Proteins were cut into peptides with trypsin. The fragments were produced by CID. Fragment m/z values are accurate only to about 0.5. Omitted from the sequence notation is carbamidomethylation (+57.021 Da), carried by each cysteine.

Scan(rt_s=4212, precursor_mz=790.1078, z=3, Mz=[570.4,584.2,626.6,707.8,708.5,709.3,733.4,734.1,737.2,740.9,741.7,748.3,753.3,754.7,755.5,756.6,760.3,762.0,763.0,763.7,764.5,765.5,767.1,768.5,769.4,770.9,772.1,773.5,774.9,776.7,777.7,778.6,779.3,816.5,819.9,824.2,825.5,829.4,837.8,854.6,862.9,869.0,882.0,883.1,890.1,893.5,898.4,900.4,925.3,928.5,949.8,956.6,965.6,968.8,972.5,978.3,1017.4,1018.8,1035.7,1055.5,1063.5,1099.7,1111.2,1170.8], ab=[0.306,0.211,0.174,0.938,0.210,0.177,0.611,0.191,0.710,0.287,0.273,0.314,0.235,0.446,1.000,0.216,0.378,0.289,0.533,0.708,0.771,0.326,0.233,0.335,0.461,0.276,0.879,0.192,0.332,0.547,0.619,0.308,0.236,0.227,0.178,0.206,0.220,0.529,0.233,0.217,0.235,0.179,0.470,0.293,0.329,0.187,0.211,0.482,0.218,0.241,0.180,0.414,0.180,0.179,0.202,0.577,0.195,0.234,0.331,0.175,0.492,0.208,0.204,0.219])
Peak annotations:
y6 584.2
y8 +LQ 825.5
y16++ 900.4
y17++ +V 949.8
y18++ +G 978.3
y19++ +D 1035.7
y20++ +K 1099.7
b6 570.4
b9 +ILC 956.6
b11 +TL 1170.8
b15++ 829.4
b20++ 1063.5
Top hit: GLKDGVILCTLMNKLQPGSVPK, probability 99%
Molecular formula: C104H182N28O30S2
Calculated mass: 2367.3018 Da
Error: -0.1 ppm
Share of listed intensity explained: 19%
Order not shown by the fragments: G1-L2, I7-C9, T10-L11, M12-K14, P17-V20, P21-K22